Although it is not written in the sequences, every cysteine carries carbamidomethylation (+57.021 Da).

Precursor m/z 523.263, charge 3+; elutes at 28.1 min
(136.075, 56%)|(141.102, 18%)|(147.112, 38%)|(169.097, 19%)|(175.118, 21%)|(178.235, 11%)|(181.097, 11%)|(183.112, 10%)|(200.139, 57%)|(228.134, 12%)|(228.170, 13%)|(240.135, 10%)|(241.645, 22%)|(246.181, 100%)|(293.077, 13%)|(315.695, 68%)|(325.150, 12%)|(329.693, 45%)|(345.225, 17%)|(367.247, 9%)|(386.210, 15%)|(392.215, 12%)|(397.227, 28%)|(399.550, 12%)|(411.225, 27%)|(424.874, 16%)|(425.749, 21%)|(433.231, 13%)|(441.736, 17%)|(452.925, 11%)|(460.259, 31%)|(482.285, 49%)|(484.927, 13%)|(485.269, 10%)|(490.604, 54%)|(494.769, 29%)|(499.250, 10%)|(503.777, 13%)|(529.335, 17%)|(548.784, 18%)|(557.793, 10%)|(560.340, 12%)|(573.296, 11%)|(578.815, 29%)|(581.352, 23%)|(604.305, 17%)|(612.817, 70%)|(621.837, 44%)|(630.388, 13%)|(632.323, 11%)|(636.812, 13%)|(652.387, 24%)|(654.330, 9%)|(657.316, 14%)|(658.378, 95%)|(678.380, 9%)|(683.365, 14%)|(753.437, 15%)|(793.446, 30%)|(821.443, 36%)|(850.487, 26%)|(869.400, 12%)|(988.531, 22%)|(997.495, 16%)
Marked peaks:
147.112  y1
200.139  a2
228.134  b2
228.170  y2-H2O
246.181  y2
485.269  b4
490.604  precursor-H3PO4 3+
557.793  y11-H3PO4 2+
560.340  y5
612.817  b12-H3PO4 2+
621.837  y12-H3PO4 2+
657.316  b6
678.380  y13-H3PO4 2+
Possible identities:
* NLKEDGIS[+79.9663]AAKDVK, probability 0.99
Chemical formula: C63H111N18O26P
Explained intensity: 28%
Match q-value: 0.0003
From protein: Guanine nucleotide-binding protein G(o) subunit alpha (Gnao1, P18872)
Location: 22-35
Taxon: Mus musculus
Observed mass: 1566.767 Da
Residues the ladder does not order: N1-L2, K3-E4, D5-G6, I7-A9, A10-D12

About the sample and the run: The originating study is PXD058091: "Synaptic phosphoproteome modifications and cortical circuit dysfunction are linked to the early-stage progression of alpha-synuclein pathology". Species of origin: Mus musculus. Conditions of this sample: strain: C57; material: sensorimotor cortex homogenate; treatment: alpha-synuclein preformed fibrils; time: 3 months post-injection; extract: phosphopeptide enrichment (PolyMAC). The enzyme used for digestion was trypsin. Mass spectrometer: Orbitrap Fusion Lumos. Fragmentation method: HCD.